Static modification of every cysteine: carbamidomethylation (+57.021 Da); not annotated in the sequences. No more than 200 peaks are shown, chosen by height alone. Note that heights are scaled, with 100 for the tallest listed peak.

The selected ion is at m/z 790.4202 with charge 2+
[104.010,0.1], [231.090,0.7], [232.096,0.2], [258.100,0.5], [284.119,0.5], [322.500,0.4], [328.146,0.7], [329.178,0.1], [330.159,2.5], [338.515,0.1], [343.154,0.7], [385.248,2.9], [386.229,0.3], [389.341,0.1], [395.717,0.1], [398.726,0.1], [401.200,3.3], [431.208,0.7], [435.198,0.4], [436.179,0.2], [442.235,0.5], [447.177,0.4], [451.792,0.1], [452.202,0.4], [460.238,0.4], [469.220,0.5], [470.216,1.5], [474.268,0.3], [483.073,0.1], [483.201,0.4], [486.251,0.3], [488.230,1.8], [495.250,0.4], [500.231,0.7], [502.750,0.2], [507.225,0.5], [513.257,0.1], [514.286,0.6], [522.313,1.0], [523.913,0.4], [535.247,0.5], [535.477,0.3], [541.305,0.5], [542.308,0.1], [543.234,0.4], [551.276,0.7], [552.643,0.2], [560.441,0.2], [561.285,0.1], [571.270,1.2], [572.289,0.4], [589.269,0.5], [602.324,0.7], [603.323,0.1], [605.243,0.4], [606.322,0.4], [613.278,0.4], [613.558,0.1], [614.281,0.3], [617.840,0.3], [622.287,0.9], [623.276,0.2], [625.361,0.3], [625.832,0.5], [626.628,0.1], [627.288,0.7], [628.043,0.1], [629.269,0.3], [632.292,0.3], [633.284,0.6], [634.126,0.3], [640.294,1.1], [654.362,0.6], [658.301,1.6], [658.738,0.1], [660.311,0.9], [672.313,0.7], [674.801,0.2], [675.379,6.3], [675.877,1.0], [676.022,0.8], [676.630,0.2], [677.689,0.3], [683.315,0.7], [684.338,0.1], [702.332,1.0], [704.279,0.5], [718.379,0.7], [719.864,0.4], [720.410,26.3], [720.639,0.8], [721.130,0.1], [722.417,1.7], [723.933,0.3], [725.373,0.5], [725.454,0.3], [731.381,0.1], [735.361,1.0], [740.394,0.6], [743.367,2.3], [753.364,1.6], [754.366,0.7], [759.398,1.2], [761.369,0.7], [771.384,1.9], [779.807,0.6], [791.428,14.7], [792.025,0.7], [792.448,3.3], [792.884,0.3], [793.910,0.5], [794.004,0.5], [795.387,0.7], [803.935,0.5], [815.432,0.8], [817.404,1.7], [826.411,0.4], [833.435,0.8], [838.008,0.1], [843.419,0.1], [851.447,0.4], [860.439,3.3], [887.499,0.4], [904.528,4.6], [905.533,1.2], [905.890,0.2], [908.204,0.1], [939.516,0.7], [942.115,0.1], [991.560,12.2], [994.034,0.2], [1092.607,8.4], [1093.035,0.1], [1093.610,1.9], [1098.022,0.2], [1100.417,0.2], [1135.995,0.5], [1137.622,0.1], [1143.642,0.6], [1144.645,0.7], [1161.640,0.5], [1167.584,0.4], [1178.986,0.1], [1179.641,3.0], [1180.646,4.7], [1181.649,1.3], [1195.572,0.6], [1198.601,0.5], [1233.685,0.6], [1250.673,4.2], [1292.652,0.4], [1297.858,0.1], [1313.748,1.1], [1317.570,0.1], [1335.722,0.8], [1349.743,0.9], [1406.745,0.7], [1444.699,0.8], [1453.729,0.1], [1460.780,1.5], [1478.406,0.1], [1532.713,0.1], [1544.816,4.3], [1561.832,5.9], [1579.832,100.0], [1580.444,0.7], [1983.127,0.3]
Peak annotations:
385.248	y3+ +PIR
522.313	y4+ +H
720.410	y6+ +PT
904.528	y8+ +LA
991.560	y9+ +S
1092.607	y10+ +T
1179.641	y11+ +S
1250.673	y12+ +A
1349.743	y13+ +V
675.379	y13++
330.159	b3+ +TEV
401.200	b4+ +A
488.230	b5+ +S
860.439	b9+
1292.652	b13+
887.499	y8-NH3+
1161.640	y11-H2O+
1460.780	y14-H2O+
731.381	y14-NH3++
470.216	b5-H2O+
571.270	b6-H2O+
658.301	b7-H2O+
771.384	b8-H2O+
460.238	a5+
1579.832	prec+
675.877	y13++ M+1
905.533	y8+ M+1
1093.610	y10+ M+1
Matches:
- TEVASTSLAPTHPIR, probability 0.99
Error: -6.8 ppm | Share of listed intensity explained: 67% | Cleavages seen: 10 of 14 | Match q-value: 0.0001 | From protein: 14-3-3 domain-containing protein (PDIGIT_LOCUS12876, A0A9W4UN16) | Organism: Periconia digitata | Measured neutral mass: 1578.826 Da | Stretches of unproven order: T1-E2, L8-A9, P10-T11, I14-R15

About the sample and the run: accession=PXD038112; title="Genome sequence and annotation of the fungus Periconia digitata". Sample species: Periconia digitata. Sample details: strain: Y3 (CNCM I-4278); material: mycelium. Cleavage enzyme: trypsin. Measurements were performed with timsTOF Pro as the instrument.